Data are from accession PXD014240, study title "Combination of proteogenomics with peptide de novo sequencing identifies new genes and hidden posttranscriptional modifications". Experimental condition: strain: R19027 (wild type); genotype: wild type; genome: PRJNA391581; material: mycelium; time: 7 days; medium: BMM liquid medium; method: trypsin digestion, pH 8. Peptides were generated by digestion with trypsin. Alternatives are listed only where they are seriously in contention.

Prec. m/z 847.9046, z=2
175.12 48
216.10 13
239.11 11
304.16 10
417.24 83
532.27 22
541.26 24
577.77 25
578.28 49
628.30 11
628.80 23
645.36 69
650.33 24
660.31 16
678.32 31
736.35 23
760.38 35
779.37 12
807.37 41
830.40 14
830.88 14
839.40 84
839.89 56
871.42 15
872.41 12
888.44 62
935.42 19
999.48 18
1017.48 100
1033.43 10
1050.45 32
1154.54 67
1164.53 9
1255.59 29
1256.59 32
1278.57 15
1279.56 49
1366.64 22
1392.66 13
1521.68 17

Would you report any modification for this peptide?
Yes, it bears cyclisation to pyroglutamate on the N-terminus.

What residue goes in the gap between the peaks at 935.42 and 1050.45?
The spacing comes out at 115.03. That corresponds to aspartate (D), residue mass 115.03.

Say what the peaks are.
m/z 175.12: y1 +R
m/z 304.16: y2 +E
m/z 417.24: y3 +L
m/z 532.27: y4 +D
m/z 645.36: y5 +L
m/z 760.38: y6 +D
m/z 888.44: y7 +Q
m/z 1017.48: y8 +E
m/z 1154.54: y9 +H
m/z 577.77: y9^2
m/z 1255.59: y10 +T
m/z 628.30: y10^2
m/z 541.26: b5
m/z 678.32: b6 +H
m/z 807.37: b7 +E
m/z 935.42: b8 +Q
m/z 1050.45: b9 +D
m/z 871.42: y7-NH3
m/z 999.48: y8-H2O
m/z 660.31: b6-H2O
m/z 1033.43: b9-NH3
m/z 650.33: a6
m/z 779.37: a7
m/z 216.10: int SQ
m/z 239.11: int TH
m/z 1256.59: y10 13C

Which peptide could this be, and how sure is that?
[-17.0265]-QLSQTHEQDLDLER, 0.99

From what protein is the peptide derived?
Nucleoporin (SMACR_06686, A0A8S8ZEC8), residues 450 to 463.

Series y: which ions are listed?
y1, y2, y3, y4, y5, y6, y7, y8, y9 and y10.

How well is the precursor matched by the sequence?
The theoretical value, m/z 847.9026, yields a relative error of +2.3 ppm.

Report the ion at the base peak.
The identity of the m/z 1017.48 peak is y8: the last 8 residues (EQDLDLER), charge 1+.